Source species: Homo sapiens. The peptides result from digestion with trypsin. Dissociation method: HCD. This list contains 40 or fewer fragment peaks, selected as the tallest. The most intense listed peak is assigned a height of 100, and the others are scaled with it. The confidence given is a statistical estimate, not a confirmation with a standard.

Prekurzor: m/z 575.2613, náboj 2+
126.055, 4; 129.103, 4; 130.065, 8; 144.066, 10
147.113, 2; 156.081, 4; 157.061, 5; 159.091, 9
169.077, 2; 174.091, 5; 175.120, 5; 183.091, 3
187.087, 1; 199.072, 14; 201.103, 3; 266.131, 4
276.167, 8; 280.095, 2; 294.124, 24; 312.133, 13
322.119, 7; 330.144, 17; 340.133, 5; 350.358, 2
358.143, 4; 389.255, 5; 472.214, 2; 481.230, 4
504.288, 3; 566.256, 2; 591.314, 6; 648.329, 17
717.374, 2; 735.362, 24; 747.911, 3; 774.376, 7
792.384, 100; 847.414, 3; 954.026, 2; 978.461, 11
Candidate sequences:
* [+42.0106]-EWGSGSDTLR (prob. 0.99)
Modifications: acetylation on the N-terminus | Chemical formula: C48H72N14O19 | Calculated monoisotopic mass: 1148.5098 Da | Precursor error: -1.5 ppm | Matched intensity: 63% | Bond coverage: 7 of 9 | Protein: Sarcoplasmic/endoplasmic reticulum calcium ATPase 2 (ATP2A2, P16615) | Species: Homo sapiens | Precursor neutral mass: 1148.508 Da | Stretches of unproven order: S6-D7, T8-L9
Explained peaks: y1 = 175.120, y3 = 389.255, y5 = 591.314, y6 = 648.329, y7 = 735.362, y8 = 792.384, y9 = 978.461, b2 = 358.143, y8-H2O = 774.376, y9-NH3++ = 481.230, b2-H2O = 340.133, a1 = 144.066, a2 = 330.144, parent-H2O++ = 566.256, immonium W = 159.091